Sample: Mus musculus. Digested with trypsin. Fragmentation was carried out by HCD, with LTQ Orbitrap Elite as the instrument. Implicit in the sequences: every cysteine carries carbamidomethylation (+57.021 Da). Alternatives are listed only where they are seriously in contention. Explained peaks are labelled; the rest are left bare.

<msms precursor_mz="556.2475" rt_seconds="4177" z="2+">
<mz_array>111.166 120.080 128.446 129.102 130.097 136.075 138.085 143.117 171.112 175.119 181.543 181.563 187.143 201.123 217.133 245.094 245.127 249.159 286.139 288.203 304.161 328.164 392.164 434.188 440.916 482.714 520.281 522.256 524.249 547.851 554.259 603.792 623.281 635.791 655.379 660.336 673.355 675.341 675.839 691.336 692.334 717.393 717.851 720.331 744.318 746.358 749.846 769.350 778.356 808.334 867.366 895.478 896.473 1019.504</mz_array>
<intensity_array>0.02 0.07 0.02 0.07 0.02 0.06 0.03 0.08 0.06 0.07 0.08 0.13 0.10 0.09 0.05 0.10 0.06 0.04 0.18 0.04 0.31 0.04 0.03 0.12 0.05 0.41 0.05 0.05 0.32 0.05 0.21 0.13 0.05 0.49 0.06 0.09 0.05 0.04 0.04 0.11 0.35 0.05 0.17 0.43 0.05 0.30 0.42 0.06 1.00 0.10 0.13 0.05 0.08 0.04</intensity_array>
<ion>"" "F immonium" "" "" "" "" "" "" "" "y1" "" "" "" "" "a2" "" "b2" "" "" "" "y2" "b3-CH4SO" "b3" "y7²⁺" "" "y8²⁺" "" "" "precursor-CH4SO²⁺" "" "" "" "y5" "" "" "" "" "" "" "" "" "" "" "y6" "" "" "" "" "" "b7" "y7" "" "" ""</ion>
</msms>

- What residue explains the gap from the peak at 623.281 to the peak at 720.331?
  That is a gap of 97.050, so it matches proline (P) (residue mass 97.053).

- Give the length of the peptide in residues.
  Its length is 9 residues.

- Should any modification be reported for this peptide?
  Yes, this peptide has oxidation on M3.

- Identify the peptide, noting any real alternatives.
  FPM[Oxidation]PGFDER
Match confidence: 0.99